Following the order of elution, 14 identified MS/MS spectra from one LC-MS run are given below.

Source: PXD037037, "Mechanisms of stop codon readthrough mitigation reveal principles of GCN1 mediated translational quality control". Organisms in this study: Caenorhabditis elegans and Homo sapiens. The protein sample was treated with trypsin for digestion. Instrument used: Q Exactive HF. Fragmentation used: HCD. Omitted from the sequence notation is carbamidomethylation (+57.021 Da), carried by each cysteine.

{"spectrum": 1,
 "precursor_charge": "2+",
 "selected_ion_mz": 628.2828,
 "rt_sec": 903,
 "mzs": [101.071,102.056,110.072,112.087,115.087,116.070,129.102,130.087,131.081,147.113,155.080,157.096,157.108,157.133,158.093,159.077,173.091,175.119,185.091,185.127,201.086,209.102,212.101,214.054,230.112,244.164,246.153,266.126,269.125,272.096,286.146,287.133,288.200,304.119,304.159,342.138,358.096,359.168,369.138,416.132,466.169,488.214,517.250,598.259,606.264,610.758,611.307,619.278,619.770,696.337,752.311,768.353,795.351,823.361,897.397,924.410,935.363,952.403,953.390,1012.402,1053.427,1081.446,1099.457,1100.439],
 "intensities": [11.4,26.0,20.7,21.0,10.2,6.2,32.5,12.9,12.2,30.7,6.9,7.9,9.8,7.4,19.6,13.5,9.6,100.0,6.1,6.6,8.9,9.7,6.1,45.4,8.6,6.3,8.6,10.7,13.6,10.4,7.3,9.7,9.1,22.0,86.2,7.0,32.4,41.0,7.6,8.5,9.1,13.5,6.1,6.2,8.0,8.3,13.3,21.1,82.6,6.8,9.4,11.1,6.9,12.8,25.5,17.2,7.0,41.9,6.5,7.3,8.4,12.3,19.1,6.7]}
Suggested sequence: RSDEYTAEER (very strong)
Matched intensity: 55% | Backbone bonds with an ion: 6 of 9 | Residues the ladder does not order: S2-D3, Y5-A7
Peak labels: imm E = 102.06, imm R-NH3 = 112.09, internal-TA-H2O = 155.08, y1-H2O = 157.11, y1-NH3 = 158.09, internal-TA = 173.09, y1 = 175.12, internal-AE = 201.09, y2-NH3 = 287.13, y2 = 304.16, b3-NH3 = 342.14, b3 = 359.17, b4 = 488.21, parent-H2O++ = 619.28, parent-NH3++ = 619.77, y6 = 768.35, b7 = 823.36, y7 = 897.40, a8 = 924.41, b8 = 952.40, b9 = 1081.45, y9 = 1099.46

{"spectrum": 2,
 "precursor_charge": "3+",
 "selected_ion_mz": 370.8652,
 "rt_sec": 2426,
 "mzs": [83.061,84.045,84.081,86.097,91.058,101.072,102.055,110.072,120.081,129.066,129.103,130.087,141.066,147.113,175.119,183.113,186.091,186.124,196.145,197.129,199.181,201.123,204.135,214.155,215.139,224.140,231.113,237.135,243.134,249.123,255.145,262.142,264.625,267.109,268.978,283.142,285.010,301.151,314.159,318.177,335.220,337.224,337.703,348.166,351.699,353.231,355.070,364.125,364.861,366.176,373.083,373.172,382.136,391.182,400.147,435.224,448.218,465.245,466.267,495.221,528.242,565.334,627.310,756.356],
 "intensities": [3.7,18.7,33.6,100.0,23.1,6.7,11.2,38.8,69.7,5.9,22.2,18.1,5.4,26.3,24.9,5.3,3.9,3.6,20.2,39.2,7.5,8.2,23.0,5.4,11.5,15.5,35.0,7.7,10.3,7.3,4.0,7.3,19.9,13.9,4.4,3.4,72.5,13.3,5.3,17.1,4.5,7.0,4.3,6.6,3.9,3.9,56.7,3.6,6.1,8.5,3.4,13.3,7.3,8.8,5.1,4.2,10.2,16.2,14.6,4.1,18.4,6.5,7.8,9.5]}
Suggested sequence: QLIEVHEDK (very strong)
Matched intensity: 46% | Backbone bonds with an ion: 7 of 8 | Residues the ladder does not order: Q1-L2
Peak labels: imm E-H2O = 84.05, imm K-NH3 = 84.08, imm L/I = 86.10, a1 = 101.07, imm E = 102.06, imm H = 110.07, y1-H2O = 129.10, y1-NH3 = 130.09, y1 = 147.11, a2 = 214.16, b2-H2O = 224.14, y2 = 262.14, y4++ = 264.63, y5++ = 314.16, b3-H2O = 337.22, internal-EVH-H2O = 348.17, b6-H2O++ = 351.70, internal-HED-H2O = 364.13, parent-H2O+++ = 364.86, internal-EVH = 366.18, y3-H2O = 373.17, internal-HED = 382.14, y3 = 391.18, y7++ = 435.22, b4-H2O = 466.27, internal-EVHE = 495.22, y4 = 528.24, b5-H2O = 565.33, y5 = 627.31, y6 = 756.36

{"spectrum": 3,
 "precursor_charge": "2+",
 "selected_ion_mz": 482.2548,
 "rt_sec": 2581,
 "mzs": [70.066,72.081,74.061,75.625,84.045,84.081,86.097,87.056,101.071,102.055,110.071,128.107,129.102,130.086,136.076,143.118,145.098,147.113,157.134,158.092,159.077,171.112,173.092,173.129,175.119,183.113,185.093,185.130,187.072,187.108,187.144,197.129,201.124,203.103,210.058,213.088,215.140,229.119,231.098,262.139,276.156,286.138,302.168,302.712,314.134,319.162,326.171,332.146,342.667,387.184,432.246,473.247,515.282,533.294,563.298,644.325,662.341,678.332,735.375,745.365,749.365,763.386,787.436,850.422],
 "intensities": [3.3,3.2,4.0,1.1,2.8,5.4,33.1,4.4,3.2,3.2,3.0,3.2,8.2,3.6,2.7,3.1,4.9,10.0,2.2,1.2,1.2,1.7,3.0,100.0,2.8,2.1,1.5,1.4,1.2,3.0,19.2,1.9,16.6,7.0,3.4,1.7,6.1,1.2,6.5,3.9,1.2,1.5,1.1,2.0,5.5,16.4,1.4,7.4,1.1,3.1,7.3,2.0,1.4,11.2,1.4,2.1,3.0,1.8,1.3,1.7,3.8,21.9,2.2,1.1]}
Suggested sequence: SITETIGDK (very strong)
Matched intensity: 81% | Backbone bonds with an ion: 7 of 8 | Residues the ladder does not order: S1-I2
Peak labels: imm T = 74.06, imm E-H2O = 84.05, imm K-NH3 = 84.08, imm L/I = 86.10, imm E = 102.06, y1-H2O = 129.10, y1-NH3 = 130.09, internal-IG-CO = 143.12, y1 = 147.11, internal-IG = 171.11, a2 = 173.13, b2-H2O = 183.11, internal-IT-CO = 187.14, internal-IT-H2O = 197.13, b2 = 201.12, internal-TE-CO = 203.10, internal-TE-H2O = 213.09, internal-IT = 215.14, internal-TE = 231.10, y2 = 262.14, internal-IGD = 286.14, b3 = 302.17, internal-TET-H2O = 314.13, y3 = 319.16, internal-TET = 332.15, y4 = 432.25, parent-H2O++ = 473.25, y5-H2O = 515.28, y5 = 533.29, y6-H2O = 644.33, y6 = 662.34, y7 = 763.39

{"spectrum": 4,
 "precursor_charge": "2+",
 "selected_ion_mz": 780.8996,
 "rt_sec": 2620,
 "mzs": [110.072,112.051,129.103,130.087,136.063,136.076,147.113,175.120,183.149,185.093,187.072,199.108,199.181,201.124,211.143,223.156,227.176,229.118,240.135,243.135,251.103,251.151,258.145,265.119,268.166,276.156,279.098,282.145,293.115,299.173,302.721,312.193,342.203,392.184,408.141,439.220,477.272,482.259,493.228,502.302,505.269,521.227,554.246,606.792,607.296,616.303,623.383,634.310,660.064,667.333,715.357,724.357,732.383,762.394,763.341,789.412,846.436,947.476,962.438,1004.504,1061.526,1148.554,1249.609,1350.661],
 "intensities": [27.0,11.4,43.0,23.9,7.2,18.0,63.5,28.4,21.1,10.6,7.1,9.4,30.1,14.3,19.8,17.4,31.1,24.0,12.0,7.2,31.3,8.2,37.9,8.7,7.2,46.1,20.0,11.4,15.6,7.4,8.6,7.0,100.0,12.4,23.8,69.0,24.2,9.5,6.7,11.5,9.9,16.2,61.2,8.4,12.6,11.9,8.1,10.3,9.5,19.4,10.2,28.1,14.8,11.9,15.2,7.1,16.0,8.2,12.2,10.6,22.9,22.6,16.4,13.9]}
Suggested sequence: LPTTSGGTGGPSTSGGVK (very strong)
Matched intensity: 29% | Backbone bonds with an ion: 11 of 17 | Residues the ladder does not order: P11-V17
Peak labels: y1-H2O = 129.10, y1-NH3 = 130.09, y1 = 147.11, a2 = 183.15, b2 = 211.14, b3 = 312.19, b5-H2O = 482.26, y15-H2O++ = 616.30, b8 = 715.36, y17++ = 724.36, y8 = 732.38, y9 = 789.41, y10 = 846.44, y11 = 947.48, y12 = 1004.50, y13 = 1061.53, y14 = 1148.55, y15 = 1249.61, y16 = 1350.66

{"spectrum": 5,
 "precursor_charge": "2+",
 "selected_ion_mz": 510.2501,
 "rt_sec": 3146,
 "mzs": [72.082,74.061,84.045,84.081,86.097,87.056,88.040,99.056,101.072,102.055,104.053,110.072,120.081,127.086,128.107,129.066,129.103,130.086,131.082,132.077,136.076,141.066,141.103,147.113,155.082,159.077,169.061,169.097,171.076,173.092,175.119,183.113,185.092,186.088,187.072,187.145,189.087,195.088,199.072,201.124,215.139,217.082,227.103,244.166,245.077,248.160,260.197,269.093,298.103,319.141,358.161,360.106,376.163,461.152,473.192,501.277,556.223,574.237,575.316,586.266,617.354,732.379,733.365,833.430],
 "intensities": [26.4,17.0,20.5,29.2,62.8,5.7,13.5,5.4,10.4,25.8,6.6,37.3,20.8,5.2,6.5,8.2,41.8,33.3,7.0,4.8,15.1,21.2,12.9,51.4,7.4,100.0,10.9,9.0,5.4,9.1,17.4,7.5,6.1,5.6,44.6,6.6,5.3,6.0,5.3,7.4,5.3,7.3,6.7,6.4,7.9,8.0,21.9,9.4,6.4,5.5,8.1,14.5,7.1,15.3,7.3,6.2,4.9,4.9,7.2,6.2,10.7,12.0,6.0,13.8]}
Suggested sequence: DATDDEIIK (very strong)
Matched intensity: 58% | Backbone bonds with an ion: 5 of 8 | Residues the ladder does not order: D1-A2, D5-I7
Peak labels: imm T = 74.06, imm E-H2O = 84.05, imm K-NH3 = 84.08, imm L/I = 86.10, a1 = 88.04, imm E = 102.06, y1-H2O = 129.10, y1-NH3 = 130.09, y1 = 147.11, a2 = 159.08, b2-H2O = 169.06, b2 = 187.07, y2 = 260.20, internal-DEI = 358.16, internal-DDE = 360.11, internal-TDDE = 461.15, internal-DDEI = 473.19, y5 = 617.35, y6 = 732.38, y7 = 833.43

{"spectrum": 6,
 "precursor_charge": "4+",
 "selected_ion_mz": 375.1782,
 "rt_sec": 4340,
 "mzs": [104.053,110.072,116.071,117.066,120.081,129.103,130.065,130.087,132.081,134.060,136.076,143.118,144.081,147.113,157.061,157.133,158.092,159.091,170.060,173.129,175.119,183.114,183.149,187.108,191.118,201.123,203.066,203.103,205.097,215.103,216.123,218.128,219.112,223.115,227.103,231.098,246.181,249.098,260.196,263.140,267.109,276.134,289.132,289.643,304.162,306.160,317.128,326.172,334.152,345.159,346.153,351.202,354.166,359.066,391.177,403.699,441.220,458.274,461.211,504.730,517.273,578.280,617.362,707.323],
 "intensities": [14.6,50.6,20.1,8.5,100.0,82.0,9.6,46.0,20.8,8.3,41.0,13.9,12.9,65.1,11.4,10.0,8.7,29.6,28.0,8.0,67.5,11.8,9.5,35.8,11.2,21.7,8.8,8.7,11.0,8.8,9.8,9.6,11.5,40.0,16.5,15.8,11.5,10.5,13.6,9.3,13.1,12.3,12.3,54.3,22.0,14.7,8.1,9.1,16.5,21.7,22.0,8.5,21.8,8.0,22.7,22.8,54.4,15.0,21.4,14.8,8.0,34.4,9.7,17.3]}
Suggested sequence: WFGVSDVEHHER (very strong)
Matched intensity: 49% | Backbone bonds with an ion: 10 of 11 | Residues the ladder does not order: W1-F2
Peak labels: imm H = 110.07, imm F = 120.08, y1-NH3 = 158.09, imm W = 159.09, y1 = 175.12, internal-VS = 187.11, internal-SD = 203.07, internal-FG = 205.10, internal-DV = 215.10, internal-EH-H2O = 249.10, internal-EH = 267.11, y4++ = 289.64, y2 = 304.16, a2 = 306.16, b2 = 334.15, y5-H2O++ = 345.16, y5++ = 354.17, b3 = 391.18, y6++ = 403.70, y3 = 441.22, y7++ = 461.21, y8++ = 504.73, y4 = 578.28, y5 = 707.32

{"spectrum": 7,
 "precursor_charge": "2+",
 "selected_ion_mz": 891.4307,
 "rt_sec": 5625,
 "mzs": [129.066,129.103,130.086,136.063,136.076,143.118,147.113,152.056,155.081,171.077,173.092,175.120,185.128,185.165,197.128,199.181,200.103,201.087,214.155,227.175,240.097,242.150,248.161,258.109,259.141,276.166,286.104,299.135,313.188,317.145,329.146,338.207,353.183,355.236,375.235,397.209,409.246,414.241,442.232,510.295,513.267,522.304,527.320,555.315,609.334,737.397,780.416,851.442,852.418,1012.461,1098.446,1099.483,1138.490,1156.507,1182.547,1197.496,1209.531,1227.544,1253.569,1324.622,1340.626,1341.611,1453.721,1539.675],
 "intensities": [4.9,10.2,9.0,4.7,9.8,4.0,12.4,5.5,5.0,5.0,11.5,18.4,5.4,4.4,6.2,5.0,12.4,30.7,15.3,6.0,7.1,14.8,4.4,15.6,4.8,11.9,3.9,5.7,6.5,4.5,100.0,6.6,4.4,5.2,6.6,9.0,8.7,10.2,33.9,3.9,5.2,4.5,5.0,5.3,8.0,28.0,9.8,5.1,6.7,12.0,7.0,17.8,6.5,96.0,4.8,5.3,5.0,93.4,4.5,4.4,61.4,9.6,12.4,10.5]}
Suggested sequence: AEQILAGSCDQSFVTR (very strong)
Matched intensity: 75% | Backbone bonds with an ion: 14 of 15 | Residues the ladder does not order: A1-E2
Peak labels: internal-AG = 129.07, a2 = 173.09, y1 = 175.12, internal-LA = 185.13, internal-IL-CO = 199.18, b2 = 201.09, internal-QI-CO = 214.16, internal-IL = 227.18, internal-EQ-H2O = 240.10, internal-QI = 242.15, internal-EQ = 258.11, y2-NH3 = 259.14, y2 = 276.17, b3 = 329.15, internal-QIL = 355.24, y3 = 375.24, b4 = 442.23, y4 = 522.30, a5 = 527.32, b5 = 555.32, y5 = 609.33, y6 = 737.40, y7 = 852.42, y8 = 1012.46, y9 = 1099.48, y10-H2O = 1138.49, y10 = 1156.51, y11-H2O = 1209.53, y11 = 1227.54, y12 = 1340.63, y13 = 1453.72

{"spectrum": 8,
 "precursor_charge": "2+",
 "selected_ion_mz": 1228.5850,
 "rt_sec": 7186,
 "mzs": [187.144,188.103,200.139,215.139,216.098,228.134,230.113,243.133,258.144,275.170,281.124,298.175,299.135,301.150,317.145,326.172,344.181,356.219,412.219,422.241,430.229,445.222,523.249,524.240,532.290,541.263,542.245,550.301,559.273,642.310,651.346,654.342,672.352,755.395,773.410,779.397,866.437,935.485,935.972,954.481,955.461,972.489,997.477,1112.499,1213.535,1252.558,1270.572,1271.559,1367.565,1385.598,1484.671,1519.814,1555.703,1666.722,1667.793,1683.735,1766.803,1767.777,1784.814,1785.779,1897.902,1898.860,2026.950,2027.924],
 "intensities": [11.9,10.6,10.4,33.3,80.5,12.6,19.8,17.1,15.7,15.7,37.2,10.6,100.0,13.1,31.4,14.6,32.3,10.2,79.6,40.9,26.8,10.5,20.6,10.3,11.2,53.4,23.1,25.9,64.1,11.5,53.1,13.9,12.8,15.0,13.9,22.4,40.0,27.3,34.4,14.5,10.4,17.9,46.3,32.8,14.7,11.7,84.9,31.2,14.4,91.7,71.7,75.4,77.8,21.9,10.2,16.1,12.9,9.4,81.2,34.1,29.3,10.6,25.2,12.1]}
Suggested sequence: NTTIEITQAVDGTDMSQTQFQK (very strong)
Matched intensity: 80% | Backbone bonds with an ion: 19 of 21 | Residues the ladder does not order: N1-T2, Q21-K22
Peak labels: internal-TI-CO = 187.14, a2 = 188.10, internal-TI = 215.14, b2 = 216.10, internal-TQ = 230.11, internal-IE = 243.13, y2-NH3 = 258.14, y2 = 275.17, b3-H2O = 299.14, internal-TQA = 301.15, b3 = 317.15, internal-TIE-H2O = 326.17, internal-TIE = 344.18, internal-IEI = 356.22, b4-H2O = 412.22, y3 = 422.24, b4 = 430.23, y4-H2O = 532.29, b5-H2O = 541.26, b5-NH3 = 542.25, y4 = 550.30, b5 = 559.27, y5 = 651.35, b6-H2O = 654.34, b6 = 672.35, b7-H2O = 755.40, b7 = 773.41, y6 = 779.40, y7 = 866.44, b9-H2O = 954.48, b9-NH3 = 955.46, b9 = 972.49, y8 = 997.48, y9 = 1112.50, y10 = 1213.54, y11-H2O = 1252.56, y11 = 1270.57, y12 = 1385.60, y13 = 1484.67, y14 = 1555.70, y15-NH3 = 1666.72, y16-H2O = 1766.80, y16-NH3 = 1767.78, y16 = 1784.81, y17 = 1897.90, y18 = 2026.95

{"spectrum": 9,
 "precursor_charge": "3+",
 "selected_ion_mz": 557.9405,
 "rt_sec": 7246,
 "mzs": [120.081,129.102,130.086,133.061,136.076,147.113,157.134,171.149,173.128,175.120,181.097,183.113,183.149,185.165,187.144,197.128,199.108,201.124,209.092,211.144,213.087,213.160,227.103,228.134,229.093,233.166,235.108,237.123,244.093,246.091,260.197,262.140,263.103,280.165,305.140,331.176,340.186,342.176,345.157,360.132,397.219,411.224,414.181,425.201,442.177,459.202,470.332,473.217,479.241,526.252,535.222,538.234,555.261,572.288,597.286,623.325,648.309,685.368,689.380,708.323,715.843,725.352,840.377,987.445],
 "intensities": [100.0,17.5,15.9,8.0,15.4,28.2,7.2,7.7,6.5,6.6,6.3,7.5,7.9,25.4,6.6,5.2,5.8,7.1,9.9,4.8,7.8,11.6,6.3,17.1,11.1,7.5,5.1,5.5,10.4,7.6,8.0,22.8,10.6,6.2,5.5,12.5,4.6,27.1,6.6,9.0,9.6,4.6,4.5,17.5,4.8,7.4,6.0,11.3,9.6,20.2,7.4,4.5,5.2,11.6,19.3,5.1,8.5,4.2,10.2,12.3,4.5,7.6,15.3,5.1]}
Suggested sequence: LNNMVLFDQATYDK (very strong)
Matched intensity: 67% | Backbone bonds with an ion: 12 of 13 | Residues the ladder does not order: L1-N2
Peak labels: imm F = 120.08, y1-H2O = 129.10, y1-NH3 = 130.09, imm Y = 136.08, y1 = 147.11, internal-VL-CO = 185.17, internal-VL = 213.16, b2 = 228.13, internal-NN = 229.09, internal-FD-CO = 235.11, internal-DQ = 244.09, internal-NM = 246.09, y2 = 262.14, internal-FD = 263.10, b3 = 342.18, internal-NMV = 345.16, internal-NNM = 360.13, y3 = 425.20, internal-NNMV = 459.20, b4 = 473.22, y4 = 526.25, b5-NH3 = 555.26, b5 = 572.29, y5 = 597.29, b6 = 685.37, y6-NH3 = 708.32, y6 = 725.35, y7 = 840.38, y8 = 987.45

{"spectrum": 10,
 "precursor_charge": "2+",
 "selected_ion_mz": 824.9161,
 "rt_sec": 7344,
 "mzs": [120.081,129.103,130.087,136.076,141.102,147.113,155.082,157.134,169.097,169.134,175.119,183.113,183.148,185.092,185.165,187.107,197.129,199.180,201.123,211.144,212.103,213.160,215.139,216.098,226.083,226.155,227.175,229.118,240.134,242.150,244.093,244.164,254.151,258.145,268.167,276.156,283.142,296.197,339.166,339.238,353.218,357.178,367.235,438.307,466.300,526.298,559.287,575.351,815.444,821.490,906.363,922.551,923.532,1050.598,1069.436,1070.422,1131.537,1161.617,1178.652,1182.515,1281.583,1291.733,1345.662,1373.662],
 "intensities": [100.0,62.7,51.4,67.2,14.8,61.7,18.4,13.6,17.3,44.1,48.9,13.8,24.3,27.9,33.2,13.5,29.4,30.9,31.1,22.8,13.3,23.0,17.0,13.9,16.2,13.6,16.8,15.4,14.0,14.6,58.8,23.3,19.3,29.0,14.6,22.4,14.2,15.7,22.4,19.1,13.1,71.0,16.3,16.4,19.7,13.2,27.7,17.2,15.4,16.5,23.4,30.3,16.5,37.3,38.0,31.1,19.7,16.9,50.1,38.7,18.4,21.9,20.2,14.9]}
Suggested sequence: LGPVVIYGQDAECAR via the M+1 peak (strong)
Matched intensity: 19% | Backbone bonds with an ion: 6 of 14 | Residues the ladder does not order: L1-P3, G8-A14
Peak labels: imm Y = 136.08, y1 = 175.12, b3 = 268.17, a4 = 339.24, b4 = 367.24, a5 = 438.31, b5 = 466.30, y8 = 906.36, y9 = 1069.44, y10 = 1182.52, y11 = 1281.58

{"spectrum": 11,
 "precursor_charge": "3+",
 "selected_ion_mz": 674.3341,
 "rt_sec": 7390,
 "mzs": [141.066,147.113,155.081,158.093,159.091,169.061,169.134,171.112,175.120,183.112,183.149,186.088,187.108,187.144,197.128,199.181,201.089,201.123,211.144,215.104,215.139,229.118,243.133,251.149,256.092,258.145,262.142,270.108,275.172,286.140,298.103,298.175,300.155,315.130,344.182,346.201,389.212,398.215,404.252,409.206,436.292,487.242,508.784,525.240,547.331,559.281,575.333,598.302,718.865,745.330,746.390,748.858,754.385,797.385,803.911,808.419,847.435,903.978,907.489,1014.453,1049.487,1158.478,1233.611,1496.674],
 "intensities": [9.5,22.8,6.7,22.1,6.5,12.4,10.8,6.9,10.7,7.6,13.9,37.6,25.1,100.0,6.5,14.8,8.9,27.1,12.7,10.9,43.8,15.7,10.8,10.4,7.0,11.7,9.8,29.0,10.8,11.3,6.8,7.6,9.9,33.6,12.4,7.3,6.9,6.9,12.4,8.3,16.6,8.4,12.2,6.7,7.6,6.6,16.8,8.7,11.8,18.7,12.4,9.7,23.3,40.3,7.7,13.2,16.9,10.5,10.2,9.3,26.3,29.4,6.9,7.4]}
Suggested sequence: NAELPPLKPDDMQYFDK (strong)
Matched intensity: 25% | Backbone bonds with an ion: 8 of 16 | Residues the ladder does not order: N1-A2, P6-K8, P9-Y14
Peak labels: y1 = 147.11, a2 = 158.09, b2-NH3 = 169.06, b2 = 186.09, y2 = 262.14, b3-NH3 = 298.10, b3 = 315.13, y3 = 409.21, internal-PPLK = 436.29, y12++ = 748.86, y13++ = 797.39, y9 = 1158.48

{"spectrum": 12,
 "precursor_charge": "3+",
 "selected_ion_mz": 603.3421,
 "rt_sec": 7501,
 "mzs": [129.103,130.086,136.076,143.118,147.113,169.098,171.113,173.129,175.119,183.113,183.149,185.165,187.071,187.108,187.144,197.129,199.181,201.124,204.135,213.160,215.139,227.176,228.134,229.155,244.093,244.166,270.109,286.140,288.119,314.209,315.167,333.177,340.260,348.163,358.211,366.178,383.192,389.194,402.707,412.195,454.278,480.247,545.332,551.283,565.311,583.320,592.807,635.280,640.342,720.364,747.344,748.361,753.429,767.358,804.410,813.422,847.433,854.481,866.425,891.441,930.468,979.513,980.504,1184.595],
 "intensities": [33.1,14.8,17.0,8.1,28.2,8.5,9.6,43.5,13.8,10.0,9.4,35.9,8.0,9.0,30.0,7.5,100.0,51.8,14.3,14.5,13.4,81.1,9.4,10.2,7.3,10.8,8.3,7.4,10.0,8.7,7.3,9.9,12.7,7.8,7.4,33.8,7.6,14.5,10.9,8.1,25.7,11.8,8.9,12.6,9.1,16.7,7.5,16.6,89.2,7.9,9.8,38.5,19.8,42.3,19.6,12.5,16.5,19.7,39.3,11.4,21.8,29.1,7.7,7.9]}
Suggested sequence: LLLNGITNGVHSVDSLR (strong)
Matched intensity: 26% | Backbone bonds with an ion: 5 of 16 | Residues the ladder does not order: N4-I6, T7-V10, H11-L16
Peak labels: y1 = 175.12, a2 = 199.18, b2 = 227.18, b3 = 340.26, y3-NH3 = 358.21, y11++ = 592.81, y12-H2O++ = 640.34, y7 = 813.42, y11 = 1184.60

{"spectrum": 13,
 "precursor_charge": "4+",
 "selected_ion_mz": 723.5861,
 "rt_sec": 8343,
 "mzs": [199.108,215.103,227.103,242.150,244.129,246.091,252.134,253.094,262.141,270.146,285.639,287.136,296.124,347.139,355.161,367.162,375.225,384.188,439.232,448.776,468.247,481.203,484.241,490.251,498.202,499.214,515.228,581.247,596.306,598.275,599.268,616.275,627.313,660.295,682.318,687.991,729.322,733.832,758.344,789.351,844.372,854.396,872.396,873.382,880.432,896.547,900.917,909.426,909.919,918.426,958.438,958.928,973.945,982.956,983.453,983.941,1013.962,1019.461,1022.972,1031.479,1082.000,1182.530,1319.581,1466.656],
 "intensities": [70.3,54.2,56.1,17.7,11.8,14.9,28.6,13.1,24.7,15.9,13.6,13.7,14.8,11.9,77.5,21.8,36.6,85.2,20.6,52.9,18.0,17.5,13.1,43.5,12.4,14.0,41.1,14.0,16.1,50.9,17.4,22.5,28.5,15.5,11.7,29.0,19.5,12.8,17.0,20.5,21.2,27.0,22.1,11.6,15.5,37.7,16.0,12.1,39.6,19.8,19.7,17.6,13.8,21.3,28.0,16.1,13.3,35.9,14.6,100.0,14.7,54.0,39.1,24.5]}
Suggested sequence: VDPTANMTPEQLQFHYFNMHDLDK (very strong)
Matched intensity: 80% | Backbone bonds with an ion: 18 of 23 | Residues the ladder does not order: V1-D2, P3-A5, L12-Q13, D23-K24
Peak labels: internal-PT = 199.11, b2 = 215.10, internal-PE = 227.10, internal-QL = 242.15, y2-H2O = 244.13, internal-NM = 246.09, internal-PTA-H2O = 252.13, internal-HD = 253.09, y2 = 262.14, internal-PTA = 270.15, internal-TAN = 287.14, internal-NMT = 347.14, internal-PEQ = 355.16, y3 = 375.23, internal-PTAN = 384.19, internal-PEQL = 468.25, internal-HDLD = 481.20, b5 = 484.24, y4 = 490.25, internal-PTANM = 515.23, b6-NH3 = 581.25, internal-PEQLQ = 596.31, b6 = 598.28, internal-PTANMT = 616.28, y5 = 627.31, y10++ = 660.30, y16+++ = 687.99, b7 = 729.32, y11++ = 733.83, y6 = 758.34, y12-NH3++ = 789.35, y13++ = 854.40, y7 = 872.40, b9-H2O = 909.43, y14-NH3++ = 909.92, y14++ = 918.43, y15-H2O++ = 973.95, y15++ = 982.96, y15++ isotope = 983.45, y8 = 1019.46, y16-NH3++ = 1022.97, y16++ = 1031.48, y17++ = 1082.00, y9 = 1182.53, y10 = 1319.58, y11 = 1466.66

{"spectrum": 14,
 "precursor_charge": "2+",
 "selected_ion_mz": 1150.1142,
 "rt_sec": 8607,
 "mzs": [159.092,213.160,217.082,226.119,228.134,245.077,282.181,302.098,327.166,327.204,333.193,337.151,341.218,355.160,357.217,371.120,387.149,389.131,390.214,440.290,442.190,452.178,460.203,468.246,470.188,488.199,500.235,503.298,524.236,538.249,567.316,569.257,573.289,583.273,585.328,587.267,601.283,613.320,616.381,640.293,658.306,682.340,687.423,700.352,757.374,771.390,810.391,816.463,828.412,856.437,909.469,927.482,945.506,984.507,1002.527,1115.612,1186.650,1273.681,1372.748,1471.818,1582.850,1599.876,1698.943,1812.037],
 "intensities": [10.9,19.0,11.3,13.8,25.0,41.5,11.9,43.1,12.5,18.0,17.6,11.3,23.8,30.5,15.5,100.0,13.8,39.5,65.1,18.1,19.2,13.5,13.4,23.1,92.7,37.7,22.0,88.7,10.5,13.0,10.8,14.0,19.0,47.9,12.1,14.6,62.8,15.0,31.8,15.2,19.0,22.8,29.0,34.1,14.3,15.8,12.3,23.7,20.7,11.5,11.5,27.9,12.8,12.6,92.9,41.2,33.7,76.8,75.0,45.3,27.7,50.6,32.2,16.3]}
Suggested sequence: DEGSVLVQVVSAIGEEAILGWK (very strong)
Matched intensity: 81% | Backbone bonds with an ion: 19 of 21 | Residues the ladder does not order: D1-E2, W21-K22
Peak labels: imm W = 159.09, internal-VL = 213.16, a2 = 217.08, internal-VQ = 228.13, b2 = 245.08, b3 = 302.10, internal-VQV = 327.20, y2 = 333.19, internal-LVQ = 341.22, b4-H2O = 371.12, internal-GEEA = 387.15, b4 = 389.13, y3 = 390.21, internal-VLVQ = 440.29, a5 = 460.20, b5-H2O = 470.19, b5 = 488.20, y4 = 503.30, a6 = 573.29, b6-H2O = 583.27, b6 = 601.28, y5 = 616.38, b7-H2O = 682.34, y6 = 687.42, b7 = 700.35, y7 = 816.46, b8 = 828.41, b9-H2O = 909.47, b9 = 927.48, y8 = 945.51, y9-H2O = 984.51, y9 = 1002.53, y10 = 1115.61, y11 = 1186.65, y12 = 1273.68, y13 = 1372.75, y14 = 1471.82, y15-NH3 = 1582.85, y15 = 1599.88, y16 = 1698.94, y17 = 1812.04